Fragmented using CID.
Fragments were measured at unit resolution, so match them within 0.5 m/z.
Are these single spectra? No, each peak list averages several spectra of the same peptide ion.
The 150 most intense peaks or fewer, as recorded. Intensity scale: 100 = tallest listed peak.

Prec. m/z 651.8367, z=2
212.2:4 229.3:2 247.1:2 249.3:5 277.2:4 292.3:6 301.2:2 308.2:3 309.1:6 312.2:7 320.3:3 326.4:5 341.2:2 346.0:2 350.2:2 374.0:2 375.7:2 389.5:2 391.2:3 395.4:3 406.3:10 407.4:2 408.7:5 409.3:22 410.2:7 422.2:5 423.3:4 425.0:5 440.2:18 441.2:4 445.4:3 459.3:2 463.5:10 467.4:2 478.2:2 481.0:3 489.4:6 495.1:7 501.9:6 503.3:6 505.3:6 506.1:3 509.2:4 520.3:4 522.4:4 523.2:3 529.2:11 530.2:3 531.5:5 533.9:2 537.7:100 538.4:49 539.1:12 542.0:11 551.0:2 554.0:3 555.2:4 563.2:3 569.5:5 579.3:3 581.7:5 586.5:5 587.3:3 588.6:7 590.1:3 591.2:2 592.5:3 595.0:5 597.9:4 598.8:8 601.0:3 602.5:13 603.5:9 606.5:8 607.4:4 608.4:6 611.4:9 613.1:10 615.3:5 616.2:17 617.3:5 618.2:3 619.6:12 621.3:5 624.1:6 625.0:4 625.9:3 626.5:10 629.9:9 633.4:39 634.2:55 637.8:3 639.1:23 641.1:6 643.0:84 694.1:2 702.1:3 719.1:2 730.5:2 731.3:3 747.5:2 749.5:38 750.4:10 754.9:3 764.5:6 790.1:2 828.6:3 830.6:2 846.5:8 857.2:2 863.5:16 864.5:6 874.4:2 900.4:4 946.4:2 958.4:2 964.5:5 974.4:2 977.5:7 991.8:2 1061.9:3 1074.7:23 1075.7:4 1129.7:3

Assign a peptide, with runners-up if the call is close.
{"NNPNNPLVQHR": "confident"}

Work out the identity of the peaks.
b3-H2O = 308.2 | b3-NH3 = 309.1 | y2 = 312.2 | y3 or b4 = 440.2 | y9^2 = 537.7 | b6-NH3 = 634.2 | prec-H2O^2 = 643.0 | y6 = 749.5 | y6+i = 750.4 | y7-NH3 or b8-NH3 = 846.5 | y7 or b8 = 863.5 | y8 = 977.5 | y9 = 1074.7 | y9+i = 1075.7